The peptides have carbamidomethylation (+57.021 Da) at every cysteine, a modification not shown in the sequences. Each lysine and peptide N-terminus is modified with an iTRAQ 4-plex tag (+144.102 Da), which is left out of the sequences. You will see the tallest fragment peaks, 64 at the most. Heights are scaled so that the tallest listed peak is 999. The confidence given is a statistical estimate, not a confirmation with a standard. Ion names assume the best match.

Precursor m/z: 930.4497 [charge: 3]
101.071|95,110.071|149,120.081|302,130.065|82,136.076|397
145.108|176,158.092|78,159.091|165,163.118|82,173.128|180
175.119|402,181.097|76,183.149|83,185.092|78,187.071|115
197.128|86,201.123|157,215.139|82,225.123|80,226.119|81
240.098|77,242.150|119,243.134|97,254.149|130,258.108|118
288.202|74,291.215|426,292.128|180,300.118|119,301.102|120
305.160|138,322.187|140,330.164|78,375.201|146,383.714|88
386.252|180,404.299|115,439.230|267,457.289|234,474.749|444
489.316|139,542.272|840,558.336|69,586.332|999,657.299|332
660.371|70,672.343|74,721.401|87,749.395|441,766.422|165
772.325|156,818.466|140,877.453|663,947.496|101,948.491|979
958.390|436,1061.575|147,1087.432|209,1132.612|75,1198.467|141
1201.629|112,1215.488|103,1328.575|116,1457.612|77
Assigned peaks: 101.071 -> Q immonium | 120.081 -> F immonium | 136.076 -> Y immonium | 145.108 -> tag ion | 158.092 -> y1-NH3 | 173.128 -> internal-SL-CO | 175.119 -> y1 | 187.071 -> internal-EG | 201.123 -> internal-SL | 215.139 -> internal-LE-CO | 225.123 -> internal-LE-H2O | 240.098 -> internal-QE-H2O | 242.150 -> internal-LQ | 243.134 -> internal-LE | 258.108 -> internal-QE | 292.128 -> internal-YQ | 305.160 -> y2-NH3 | 322.187 -> y2 | 330.164 -> internal-SLE | 386.252 -> b2 | 457.289 -> b3 | 542.272 -> y4 | 558.336 -> a4 | 586.332 -> b4 | 657.299 -> y5 | 721.401 -> a5 | 749.395 -> b5 | 772.325 -> y6 | 877.453 -> b6 | 948.491 -> b7 | 958.390 -> y8 | 1061.575 -> b8 | 1087.432 -> y9 | 1132.612 -> b9 | 1198.467 -> y10-NH3 | 1201.629 -> b10-H2O | 1215.488 -> y10 | 1328.575 -> y11 | 1457.612 -> y12
Proposed sequence: LQAEYQALASLELQEGEDDGYFR (confidence 99%)
Elemental formula: C120[13C]3H185N30[15N]O43 | Theoretical neutral mass: 2788.3314 Da | Error: -1.5 ppm | Explained intensity: 73% | Cleavages seen: 18 of 22 | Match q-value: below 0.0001 | Observed mass: 2788.327 Da

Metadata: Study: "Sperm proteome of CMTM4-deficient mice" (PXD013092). Organism: Mus musculus. Conditions of this sample: material: sperm; itraq mix: Cmtm4 knockout and wild type. Peptides were generated by digestion with trypsin. Measured on Q Exactive.